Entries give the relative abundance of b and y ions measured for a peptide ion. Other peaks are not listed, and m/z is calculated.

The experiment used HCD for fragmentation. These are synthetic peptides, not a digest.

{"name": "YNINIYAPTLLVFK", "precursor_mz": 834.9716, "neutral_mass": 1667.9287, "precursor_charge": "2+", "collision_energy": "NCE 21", "mz_array": [1051.619, 618.325, 278.114, 888.555, 817.518, 1278.746, 505.241, 391.198, 1164.703, 781.388, 852.425, 294.181, 696.419, 1391.830, 393.250, 506.334, 1375.762, 147.113, 1276.694], "intensity_array": [100, 46, 44, 35, 33, 28, 23, 19, 16, 10, 10, 8, 7, 7, 5, 3, 2, 1, 1], "label": ["y9", "b5", "b2", "y8", "y7", "y11", "b4", "b3", "y10", "b6", "b7", "y2", "y12++", "y12", "y3", "y4", "b12", "y1", "b11"]}

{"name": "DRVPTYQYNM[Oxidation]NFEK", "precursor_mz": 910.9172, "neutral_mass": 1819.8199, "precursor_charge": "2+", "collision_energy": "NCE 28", "mz_array": [853.404, 371.204, 860.426, 147.113, 732.367, 276.155, 1023.489, 272.135, 423.224, 1137.532, 773.343, 569.304, 537.267, 798.345, 1674.722, 1450.631, 961.408, 1545.679, 725.819, 1284.568, 642.788, 1398.611, 684.302, 699.809, 837.865, 1089.467, 1252.530, 1549.699, 468.257, 430.717, 512.248, 775.353, 1353.578], "intensity_array": [100, 53, 53, 39, 36, 34, 31, 27, 26, 25, 22, 21, 18, 17, 17, 16, 15, 15, 14, 13, 12, 12, 11, 9, 9, 8, 6, 5, 3, 2, 2, 2, 2], "label": ["y13++", "b3", "b7", "y1", "b6", "y2", "b8", "b2", "y3", "b9", "b12++", "b5", "y4", "y6", "b13", "y11", "y7", "b12", "y11++", "b10", "b10++", "b11", "y5", "b11++", "b13++", "y8", "y9", "y12", "b4", "b7++", "b8++", "y12++", "y10"]}

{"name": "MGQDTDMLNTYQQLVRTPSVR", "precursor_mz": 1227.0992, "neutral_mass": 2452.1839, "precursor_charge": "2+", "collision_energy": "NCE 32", "mz_array": [903.488, 1011.525, 175.119, 458.272, 559.320, 648.229, 781.426, 837.968, 961.002, 1069.039, 1161.579, 274.187, 317.128, 432.155, 673.881, 715.421, 724.404, 779.270, 892.354, 1133.068, 1894.879, 1995.926, 1055.632, 1561.844], "intensity_array": [100, 74, 21, 13, 9, 4, 4, 4, 4, 4, 3, 2, 2, 2, 2, 2, 2, 2, 2, 2, 2, 2, 1, 1], "label": ["y15++", "y17++", "y1", "y4", "y5", "b6", "y13++", "y14++", "y16++", "y18++", "y20++", "y2", "b3", "b4", "y11++", "y6", "y12++", "b7", "b8", "y19++", "b16", "b17", "y9", "y13"]}